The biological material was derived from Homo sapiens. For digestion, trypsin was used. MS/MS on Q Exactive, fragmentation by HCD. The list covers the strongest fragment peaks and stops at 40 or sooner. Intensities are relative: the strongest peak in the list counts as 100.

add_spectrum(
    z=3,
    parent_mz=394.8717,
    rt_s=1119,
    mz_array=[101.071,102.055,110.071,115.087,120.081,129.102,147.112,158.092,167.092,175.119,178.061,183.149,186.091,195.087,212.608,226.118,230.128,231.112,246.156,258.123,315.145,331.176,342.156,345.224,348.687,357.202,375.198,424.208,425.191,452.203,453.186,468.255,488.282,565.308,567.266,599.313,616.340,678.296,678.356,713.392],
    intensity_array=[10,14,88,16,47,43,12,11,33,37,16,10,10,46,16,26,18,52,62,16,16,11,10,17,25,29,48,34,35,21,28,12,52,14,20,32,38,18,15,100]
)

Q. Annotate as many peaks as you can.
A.
175.119	y1 +R
246.156	y2 +A
375.198	y3 +E
488.282	y4 +I
616.340	y5 +Q
713.392	y6 +P
357.202	y6++
567.266	b5
158.092	y1-NH3
599.313	y5-NH3
348.687	y6-NH3++
258.123	b2-H2O
315.145	b3-H2O
452.203	b4-H2O
453.186	b4-NH3
678.296	b6-NH3
101.071	a1
167.092	int(GH-CO)
195.087	int(GH)
226.118	int(PQ)
342.156	int(FGH)
102.055	immonium E
110.071	immonium H
120.081	immonium F

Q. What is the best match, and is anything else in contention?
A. QFGHPQIEAR
Conf.: 0.99